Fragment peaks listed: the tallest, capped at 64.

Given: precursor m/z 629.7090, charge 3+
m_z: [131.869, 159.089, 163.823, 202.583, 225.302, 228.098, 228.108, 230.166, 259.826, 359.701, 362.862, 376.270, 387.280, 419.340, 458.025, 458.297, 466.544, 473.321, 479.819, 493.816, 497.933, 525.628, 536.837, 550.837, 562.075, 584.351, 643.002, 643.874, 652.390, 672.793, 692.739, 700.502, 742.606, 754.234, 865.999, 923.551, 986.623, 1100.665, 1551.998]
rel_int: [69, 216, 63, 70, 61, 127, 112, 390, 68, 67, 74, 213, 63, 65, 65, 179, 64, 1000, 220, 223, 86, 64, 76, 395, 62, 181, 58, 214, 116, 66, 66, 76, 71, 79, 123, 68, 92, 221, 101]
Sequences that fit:
  [TMT6plex]-K[TMT6plex]LTGGANWQPK[TMT6plex] (prob. 99%)
Mods: a TMT 6/10/11-plex tag on the N-terminus, a TMT 6/10/11-plex tag on K1 and a TMT 6/10/11-plex tag on K11
Precursor error: -15.6 ppm
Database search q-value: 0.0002
Stretches of unproven order: K1-L2
Ion assignments:
376.270 → y1
473.321 → y2
362.862 → y8(3+)
700.502 → b2
458.297 → b5(2+)
986.623 → b6
493.816 → b6(2+)
1100.665 → b7
550.837 → b7(2+)
643.874 → b8(2+)
584.351 → y3-NH3
159.089 → imm W
230.166 → tag ion

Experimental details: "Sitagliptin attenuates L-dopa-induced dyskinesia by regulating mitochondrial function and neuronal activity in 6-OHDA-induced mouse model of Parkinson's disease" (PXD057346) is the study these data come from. This sample is of Mus musculus origin. The sample: run type: fraction series; material: striatum; mixed conditions: vehicle + L-dopa and sitagliptin + L-dopa; fraction: fraction 05. Proteolytic enzyme: trypsin. Instrument: Orbitrap Exploris 240; fragmentation: HCD.